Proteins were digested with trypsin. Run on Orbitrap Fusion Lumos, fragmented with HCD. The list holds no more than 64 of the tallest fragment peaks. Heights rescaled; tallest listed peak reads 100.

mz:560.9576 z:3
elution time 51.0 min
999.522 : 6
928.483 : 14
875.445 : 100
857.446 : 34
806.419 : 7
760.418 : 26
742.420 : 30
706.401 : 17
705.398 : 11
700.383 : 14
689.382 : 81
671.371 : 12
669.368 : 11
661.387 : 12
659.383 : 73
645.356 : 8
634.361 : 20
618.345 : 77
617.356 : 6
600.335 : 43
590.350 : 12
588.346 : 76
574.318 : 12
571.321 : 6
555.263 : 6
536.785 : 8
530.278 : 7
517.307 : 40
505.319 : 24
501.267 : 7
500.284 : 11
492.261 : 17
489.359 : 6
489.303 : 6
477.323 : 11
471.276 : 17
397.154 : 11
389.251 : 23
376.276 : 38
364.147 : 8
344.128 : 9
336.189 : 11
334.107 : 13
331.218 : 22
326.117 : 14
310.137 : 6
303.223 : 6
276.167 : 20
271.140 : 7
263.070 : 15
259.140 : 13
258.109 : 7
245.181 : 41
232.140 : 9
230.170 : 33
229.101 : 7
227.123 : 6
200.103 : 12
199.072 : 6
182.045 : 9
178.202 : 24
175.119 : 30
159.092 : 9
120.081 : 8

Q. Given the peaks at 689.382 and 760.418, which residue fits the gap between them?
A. The gap comes to 71.036. The residue that fits is alanine (A), residue mass 71.037.

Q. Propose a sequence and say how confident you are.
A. [+229.1629]-TWTAADM[+15.9949]AAQITR
Certainty: 99%
Other possibilities: nothing close

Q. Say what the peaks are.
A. y1 = 175.12; y2 = 276.17; y3 = 389.25; y5 = 588.35; y6 = 659.38; y7 = 806.42; b1 = 331.22; b3 = 618.35; b4 = 689.38; b5 = 760.42; b6 = 875.45; y2-NH3 = 259.14; y4-NH3 = 500.28; y5-NH3 = 571.32; y7-CH4SO = 742.42; y8-CH4SO = 857.45; y9-CH4SO = 928.48; y10-CH4SO = 999.52; b3-H2O = 600.34; b4-H2O = 671.37; a1 = 303.22; a2 = 489.30; a3 = 590.35; a4 = 661.39; int. AQ = 200.10; int. AAD = 258.11; int. DM[+15.9949] = 263.07; int. AAQ = 271.14; int. ADM[+15.9949] = 334.11; immonium W = 159.09; tag ion = 230.17

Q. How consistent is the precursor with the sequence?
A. Expected m/z 560.9574; deviation +0.3 ppm.

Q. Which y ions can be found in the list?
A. y1, y2, y3, y5, y6 and y7.

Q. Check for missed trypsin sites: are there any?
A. There are none.

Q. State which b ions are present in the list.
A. b1, b3, b4, b5 and b6.